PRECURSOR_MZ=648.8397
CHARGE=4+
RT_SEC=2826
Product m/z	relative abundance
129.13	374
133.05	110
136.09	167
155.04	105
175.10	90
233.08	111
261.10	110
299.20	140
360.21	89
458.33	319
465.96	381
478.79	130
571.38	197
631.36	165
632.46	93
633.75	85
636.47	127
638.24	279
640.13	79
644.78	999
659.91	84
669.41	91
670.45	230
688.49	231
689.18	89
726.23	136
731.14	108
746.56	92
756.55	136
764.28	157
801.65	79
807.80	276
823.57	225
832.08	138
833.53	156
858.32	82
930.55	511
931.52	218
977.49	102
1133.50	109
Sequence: [+43.0058]-KMNLGVGAYRDDNGKPYVLPSVR [0.20] or KMNLGVGAYRDDNGK[+43.0058]PYVLPSVR [0.10]
The site of the modification is ambiguous.
Observed mass: 2591.330 Da
Marked peaks (first sequence):
ion	m/z
imm. Y	136.09
y_1	175.10
y_4	458.33
y_8 2+	465.96
y_5	571.38
y_17 3+	636.47
b_6-NH3 or y_18 3+	669.41
y_6	670.45
y_19 3+	688.49
y_20 3+	726.23
y_21 3+	764.28
b_15 2+	832.08
y_7	833.53
y_8	930.55
y_8 13C	931.52
b_9	977.49
b_10	1133.50

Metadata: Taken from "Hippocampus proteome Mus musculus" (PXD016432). Species of origin: Mus musculus. Hippocampus total protein extracted, in-solution digested with trypsin/LysC; nanoLC C18 gradient 3–40% acetonitrile over 50 min, Orbitrap Fusion, data-dependent top-40 CID/HCD; MaxQuant label-free quantification. Digestion of the proteins employed trypsin. Fragment spectra were generated by HCD and measured on Orbitrap Fusion ETD. Fragments were measured at unit resolution, so match them within 0.5 m/z.